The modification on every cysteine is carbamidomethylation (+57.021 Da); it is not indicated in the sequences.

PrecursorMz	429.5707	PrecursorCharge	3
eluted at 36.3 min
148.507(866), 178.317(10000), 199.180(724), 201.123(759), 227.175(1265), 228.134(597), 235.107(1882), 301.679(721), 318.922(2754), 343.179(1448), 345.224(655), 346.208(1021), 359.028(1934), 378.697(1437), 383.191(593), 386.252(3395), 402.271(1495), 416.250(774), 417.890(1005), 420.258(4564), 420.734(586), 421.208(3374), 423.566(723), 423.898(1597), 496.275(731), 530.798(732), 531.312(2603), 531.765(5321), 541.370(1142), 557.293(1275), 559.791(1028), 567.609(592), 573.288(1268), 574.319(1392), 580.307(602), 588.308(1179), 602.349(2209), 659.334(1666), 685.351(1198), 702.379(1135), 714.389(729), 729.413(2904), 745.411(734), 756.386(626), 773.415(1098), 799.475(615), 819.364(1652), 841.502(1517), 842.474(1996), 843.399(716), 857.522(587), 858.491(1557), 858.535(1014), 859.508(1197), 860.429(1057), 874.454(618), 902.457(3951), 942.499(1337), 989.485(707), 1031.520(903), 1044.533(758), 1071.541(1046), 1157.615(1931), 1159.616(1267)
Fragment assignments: {"y6++": 301.68, "b6++": 343.18, "c3": 346.21, "b7++": 378.70, "z4": 386.25, "y4": 402.27, "parent-H2O+++": 423.57, "parent-NH3+++": 423.90, "y5": 531.31, "b5": 557.29, "c5": 574.32, "y6": 602.35, "b6": 685.35, "c6": 702.38, "z7": 714.39, "b7": 756.39, "c7": 773.42, "c8": 902.46, "z9": 942.50, "c10": 1044.53, "z10": 1071.54, "c11": 1157.62}
Candidate peptides: {"KAELDQAEAALK": 0.99}
Monoisotopic mass: 1285.6878 Da
Mass error: +1.9 ppm
Intensity explained: 34%
Backbone bonds with an ion: 8 of 11
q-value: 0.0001
Order not fixed by the main ion series: K1-A2, L4-D5

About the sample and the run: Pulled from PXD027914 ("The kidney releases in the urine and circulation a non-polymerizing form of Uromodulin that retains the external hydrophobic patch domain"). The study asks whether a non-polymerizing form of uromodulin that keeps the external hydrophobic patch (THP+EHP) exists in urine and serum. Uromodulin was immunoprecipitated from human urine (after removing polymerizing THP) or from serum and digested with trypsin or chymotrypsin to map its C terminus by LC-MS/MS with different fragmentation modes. Recorded for this sample: organism: Homo sapiens; method: Orbitrap Fusion Lumos, trypsin digest, EThcD. Digestion protease: trypsin. Dissociation method: EThcD.